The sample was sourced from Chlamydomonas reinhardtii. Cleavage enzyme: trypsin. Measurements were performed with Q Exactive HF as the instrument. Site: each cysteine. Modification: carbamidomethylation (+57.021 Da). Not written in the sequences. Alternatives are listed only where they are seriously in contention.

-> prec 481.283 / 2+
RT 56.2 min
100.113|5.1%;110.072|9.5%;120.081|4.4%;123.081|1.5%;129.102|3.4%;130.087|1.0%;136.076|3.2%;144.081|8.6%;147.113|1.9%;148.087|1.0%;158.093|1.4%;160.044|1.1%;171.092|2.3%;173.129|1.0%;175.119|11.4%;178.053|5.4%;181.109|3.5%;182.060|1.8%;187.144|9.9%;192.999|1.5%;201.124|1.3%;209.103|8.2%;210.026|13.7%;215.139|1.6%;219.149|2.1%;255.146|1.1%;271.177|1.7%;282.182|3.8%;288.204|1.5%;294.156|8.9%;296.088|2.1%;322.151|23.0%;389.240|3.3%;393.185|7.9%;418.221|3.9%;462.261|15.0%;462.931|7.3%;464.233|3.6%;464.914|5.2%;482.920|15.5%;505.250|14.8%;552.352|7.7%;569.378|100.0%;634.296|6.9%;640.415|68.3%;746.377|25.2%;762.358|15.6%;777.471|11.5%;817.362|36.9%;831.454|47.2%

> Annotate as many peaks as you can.
ion	m/z
y1 +R	175.119
y2 +L	288.204
y5 +PAL	569.378
y6 +A	640.415
y7 +H	777.471
y7 2+	389.240
b3 +(ac)-AAH	322.151
b4 +A	393.185
y1-NH3	158.093
y2-NH3	271.177
y5-NH3	552.352
a3	294.156
int. AH-CO	181.109
int. AH	209.103
int. PAL	282.182
imm H	110.072

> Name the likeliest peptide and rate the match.
#1 (ac)-AAHAPALLR: 98%

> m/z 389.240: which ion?
m/z 389.240 is y7 2+: the last 7 residues (HAPALLR), charge 2+.

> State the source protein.
PNPLA domain-containing protein (CHLRE_04g214700v5, A0A2K3DTR7), residues 2 to 10.

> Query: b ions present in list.
b3 and b4.

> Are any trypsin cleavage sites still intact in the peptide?
No missed sites.